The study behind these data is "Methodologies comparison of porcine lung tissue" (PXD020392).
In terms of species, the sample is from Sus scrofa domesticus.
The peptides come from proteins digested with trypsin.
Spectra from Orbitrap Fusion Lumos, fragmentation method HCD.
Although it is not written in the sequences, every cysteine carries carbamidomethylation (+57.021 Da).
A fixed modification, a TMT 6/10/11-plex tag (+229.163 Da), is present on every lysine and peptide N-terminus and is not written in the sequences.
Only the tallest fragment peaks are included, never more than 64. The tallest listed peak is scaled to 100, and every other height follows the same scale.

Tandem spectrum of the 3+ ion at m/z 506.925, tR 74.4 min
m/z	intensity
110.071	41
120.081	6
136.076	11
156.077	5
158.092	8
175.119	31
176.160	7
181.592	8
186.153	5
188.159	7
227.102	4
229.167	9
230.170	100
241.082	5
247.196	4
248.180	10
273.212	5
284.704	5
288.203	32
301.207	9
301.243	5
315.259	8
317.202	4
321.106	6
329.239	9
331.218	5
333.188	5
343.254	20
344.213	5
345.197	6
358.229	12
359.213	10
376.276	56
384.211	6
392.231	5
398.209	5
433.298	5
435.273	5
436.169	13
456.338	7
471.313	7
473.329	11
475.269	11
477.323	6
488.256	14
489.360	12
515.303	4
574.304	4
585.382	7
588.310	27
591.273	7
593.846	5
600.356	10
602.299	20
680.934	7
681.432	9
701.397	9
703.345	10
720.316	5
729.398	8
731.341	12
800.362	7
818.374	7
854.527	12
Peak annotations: 158.092: y1-17, 175.119: y1, 230.170: cleaved tag, 288.203: y2, 331.218: a1, 359.213: b1, 488.256: b2, 574.304: a3, 588.310: y5, 602.299: b3, 701.397: y6, 703.345: a4, 731.341: b4, 800.362: b5-18, 818.374: b5
Peptide: EENESIGQDLR
Reliability: very high
Lower-ranked matches: none
Intensity explained: 40% | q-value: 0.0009 | Precursor neutral mass: 1517.753 Da | Order taken from the database: G7-D9